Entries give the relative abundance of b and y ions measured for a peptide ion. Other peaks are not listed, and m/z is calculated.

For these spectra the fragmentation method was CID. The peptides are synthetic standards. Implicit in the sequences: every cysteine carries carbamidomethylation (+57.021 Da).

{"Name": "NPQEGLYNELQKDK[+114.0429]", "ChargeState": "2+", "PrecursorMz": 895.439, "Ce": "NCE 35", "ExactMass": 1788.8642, "mz": [261.156, 340.162, 376.183, 469.204, 504.278, 526.226, 576.288, 632.336, 632.830, 639.310, 661.341, 725.862, 745.420, 765.365, 789.892, 802.373, 838.418, 874.463, 916.416, 988.506, 1045.458, 1151.569, 1158.543, 1264.653, 1286.601, 1321.675, 1414.696, 1450.717, 1529.723, 1578.776], "intensity": [5, 4, 12, 8, 23, 3, 1, 10, 2, 9, 1, 2, 17, 7, 9, 13, 100, 10, 3, 27, 8, 28, 8, 7, 12, 29, 8, 16, 13, 1], "assignment": ["y1+", "b3+", "y2+", "b4+", "y3+", "b5+", "y8++", "y4+", "y9++", "b6+", "y10++", "y11++", "y5+", "b13++", "y12++", "b7+", "y13++", "y6+", "b8+", "y7+", "b9+", "y8+", "b10+", "y9+", "b11+", "y10+", "b12+", "y11+", "b13+", "y12+"]}

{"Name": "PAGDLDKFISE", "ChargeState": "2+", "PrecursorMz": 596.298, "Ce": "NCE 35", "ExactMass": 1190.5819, "mz": [169.097, 226.119, 235.092, 341.146, 348.177, 422.714, 426.229, 454.230, 479.256, 495.245, 522.772, 569.257, 623.340, 697.352, 738.367, 844.420, 851.451, 957.504, 966.478, 1023.499, 1044.536, 1094.536], "intensity": [1, 3, 40, 20, 4, 4, 5, 9, 11, 4, 18, 20, 11, 14, 22, 19, 21, 100, 4, 40, 15, 12], "assignment": ["b2+", "b3+", "y2+", "b4+", "y3+", "b8++", "y7++", "b5+", "b9++", "y4+", "b10++", "b6+", "y5+", "b7+", "y6+", "b8+", "y7+", "b9+", "y8+", "y9+", "b10+", "y10+"]}

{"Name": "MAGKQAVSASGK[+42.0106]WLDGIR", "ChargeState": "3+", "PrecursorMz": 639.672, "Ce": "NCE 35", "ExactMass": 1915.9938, "mz": [260.106, 288.203, 294.152, 343.686, 345.224, 380.211, 387.202, 388.201, 422.721, 460.251, 465.264, 466.237, 493.775, 494.748, 516.260, 537.291, 572.809, 573.336, 579.800, 587.297, 616.325, 665.859, 672.840, 686.365, 701.378, 729.382, 759.415, 765.407, 773.397, 786.896, 815.406, 844.435, 857.965, 871.948, 893.484, 929.520, 931.467, 986.542, 988.488, 1073.574, 1158.594], "intensity": [2, 4, 1, 1, 13, 3, 4, 2, 5, 30, 11, 6, 6, 1, 3, 12, 4, 26, 20, 29, 8, 4, 14, 15, 4, 29, 27, 6, 7, 28, 7, 14, 13, 100, 5, 4, 4, 9, 4, 4, 3], "assignment": ["b3+", "y2+", "b6++", "b7++", "y3+", "y6++", "b8++", "b4+", "b9++", "y4+", "y7++", "b10++", "y8++", "b11++", "b5+", "y9++", "y10++", "y5+", "b12++", "b6+", "y11++", "y12++", "b13++", "b7+", "y13++", "b14++", "y6+", "y14++", "b8+", "b15++", "b16++", "b9+", "y16++", "b17++", "y17++", "y7+", "b10+", "y8+", "b11+", "y9+", "b12+"]}

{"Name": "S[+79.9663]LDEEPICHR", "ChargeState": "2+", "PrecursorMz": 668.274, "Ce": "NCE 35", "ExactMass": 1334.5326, "mz": [281.090, 312.178, 341.676, 396.117, 406.198, 470.719, 472.209, 525.159, 528.232, 585.293, 654.202, 682.345, 811.388, 864.339, 940.431, 1024.369, 1055.458, 1161.428], "intensity": [4, 9, 6, 4, 2, 30, 20, 4, 45, 33, 6, 100, 27, 1, 22, 1, 3, 3], "assignment": ["b2+", "y2+", "y5++", "b3+", "y6++", "y7++", "y3+", "b4+", "y8++", "y4+", "b5+", "y5+", "y6+", "b7+", "y7+", "b8+", "y8+", "b9+"]}

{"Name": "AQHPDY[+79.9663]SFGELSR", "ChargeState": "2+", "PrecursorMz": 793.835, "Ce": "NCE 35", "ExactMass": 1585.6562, "mz": [262.151, 337.162, 375.235, 504.278, 549.242, 561.299, 625.758, 694.288, 708.367, 758.317, 879.303, 1026.372, 1038.429, 1083.393, 1153.456, 1212.436, 1250.509, 1325.520, 1387.568, 1412.552], "intensity": [2, 18, 5, 1, 5, 5, 19, 90, 4, 1, 1, 3, 12, 2, 13, 6, 100, 3, 4, 1], "assignment": ["y2+", "b3+", "y3+", "y4+", "b5+", "y5+", "y10++", "y11++", "y6+", "y12++", "b7+", "b8+", "y8+", "b9+", "y9+", "b10+", "y10+", "b11+", "y11+", "b12+"]}

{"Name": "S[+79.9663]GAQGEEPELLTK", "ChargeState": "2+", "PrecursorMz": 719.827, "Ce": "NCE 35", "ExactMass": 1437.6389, "mz": [248.160, 296.064, 361.245, 415.237, 424.123, 474.329, 481.144, 508.269, 572.298, 603.371, 607.817, 610.187, 636.328, 700.424, 739.229, 829.467, 836.282, 958.509, 965.325, 1015.531, 1078.409, 1143.589, 1191.493, 1292.541], "intensity": [18, 15, 18, 1, 16, 15, 8, 2, 100, 3, 6, 13, 4, 79, 13, 47, 1, 17, 6, 67, 11, 23, 23, 5], "assignment": ["y2+", "b3+", "y3+", "y7++", "b4+", "y4+", "b5+", "y9++", "y10++", "y5+", "y11++", "b6+", "y12++", "y6+", "b7+", "y7+", "b8+", "y8+", "b9+", "y9+", "b10+", "y10+", "b11+", "b12+"]}

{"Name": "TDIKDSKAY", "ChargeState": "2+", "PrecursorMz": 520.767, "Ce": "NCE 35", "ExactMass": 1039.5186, "mz": [182.081, 217.082, 253.118, 330.166, 356.187, 381.213, 394.711, 412.729, 430.230, 458.261, 468.245, 470.243, 573.288, 583.272, 660.320, 711.367, 788.415, 824.451, 859.452], "intensity": [10, 8, 10, 4, 5, 2, 2, 100, 24, 2, 15, 5, 16, 20, 3, 19, 15, 9, 6], "assignment": ["y1+", "b2+", "y2+", "b3+", "y6++", "y3+", "b7++", "y7++", "b8++", "b4+", "y4+", "y8++", "b5+", "y5+", "b6+", "y6+", "b7+", "y7+", "b8+"]}

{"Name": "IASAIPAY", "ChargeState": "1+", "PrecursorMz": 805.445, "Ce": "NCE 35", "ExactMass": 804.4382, "mz": [253.118, 272.160, 343.198, 350.171, 456.282, 463.255, 553.334, 621.324, 624.372], "intensity": [4, 4, 28, 87, 100, 6, 4, 2, 18], "assignment": ["y2+", "b3+", "b4+", "y3+", "b5+", "y4+", "b6+", "y6+", "b7+"]}

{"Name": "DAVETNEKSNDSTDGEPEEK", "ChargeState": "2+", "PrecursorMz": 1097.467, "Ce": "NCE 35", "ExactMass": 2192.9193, "mz": [415.182, 502.251, 516.230, 630.273, 631.293, 688.315, 759.316, 782.834, 803.342, 839.856, 846.845, 887.411, 890.379, 904.389, 954.901, 974.443, 991.421, 1004.435, 1024.414, 1039.953, 1088.485, 1106.448, 1203.512, 1220.491, 1290.544, 1307.523, 1391.592, 1435.618, 1506.619, 1563.641, 1564.661, 1678.704, 1692.683, 1779.751, 1908.794, 1918.778], "intensity": [3, 100, 2, 3, 3, 88, 17, 1, 12, 4, 2, 5, 22, 7, 20, 10, 66, 18, 4, 52, 40, 4, 51, 11, 8, 46, 8, 24, 77, 2, 6, 6, 47, 4, 2, 7], "assignment": ["b4+", "y4+", "b5+", "b6+", "y5+", "y6+", "b7+", "y14++", "y7+", "y15++", "b16++", "b8+", "y16++", "y8+", "y17++", "b9+", "y9+", "y18++", "b19++", "y19++", "b10+", "y10+", "b11+", "y11+", "b12+", "y12+", "b13+", "y13+", "b14+", "b15+", "y14+", "y15+", "b16+", "y16+", "y17+", "b18+"]}